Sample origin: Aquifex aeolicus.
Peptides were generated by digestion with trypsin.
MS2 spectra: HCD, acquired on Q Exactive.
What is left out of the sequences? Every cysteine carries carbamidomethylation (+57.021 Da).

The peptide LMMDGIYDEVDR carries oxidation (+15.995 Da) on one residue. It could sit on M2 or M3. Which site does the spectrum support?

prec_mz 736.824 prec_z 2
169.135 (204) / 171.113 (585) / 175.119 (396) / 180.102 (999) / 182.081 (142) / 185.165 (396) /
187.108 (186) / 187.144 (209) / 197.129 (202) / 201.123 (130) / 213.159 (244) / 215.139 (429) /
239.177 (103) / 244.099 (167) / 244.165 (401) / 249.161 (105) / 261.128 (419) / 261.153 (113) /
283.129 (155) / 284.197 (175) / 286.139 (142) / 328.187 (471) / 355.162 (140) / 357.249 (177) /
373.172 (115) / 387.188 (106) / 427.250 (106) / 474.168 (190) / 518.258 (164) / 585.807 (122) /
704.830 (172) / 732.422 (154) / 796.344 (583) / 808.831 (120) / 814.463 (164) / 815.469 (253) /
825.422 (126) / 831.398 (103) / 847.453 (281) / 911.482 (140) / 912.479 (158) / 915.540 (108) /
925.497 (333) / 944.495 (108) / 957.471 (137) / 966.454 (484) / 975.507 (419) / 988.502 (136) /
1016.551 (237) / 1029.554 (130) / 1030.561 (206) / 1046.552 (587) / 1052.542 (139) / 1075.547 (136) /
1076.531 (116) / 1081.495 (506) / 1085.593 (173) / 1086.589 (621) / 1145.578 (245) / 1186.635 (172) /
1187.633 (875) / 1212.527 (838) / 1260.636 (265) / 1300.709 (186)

The ion evidence from b2 at 261.128 and y10 at 1212.527 matches a modified M2 and not a modification on M3. The location is M2: LM(+15.99)MDGIYDEVDR.

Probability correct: 99%
Assignments:
  175.119 y1 +R
  518.258 y4 +EVD
  796.344 y6 +YD
  966.454 y8 +GI
  1081.495 y9 +D
  1212.527 y10 +M
  261.128 b2 +LM(+15.99)
  197.129 b2-64
  704.830 precursor-64(2+)
  286.139 int DGI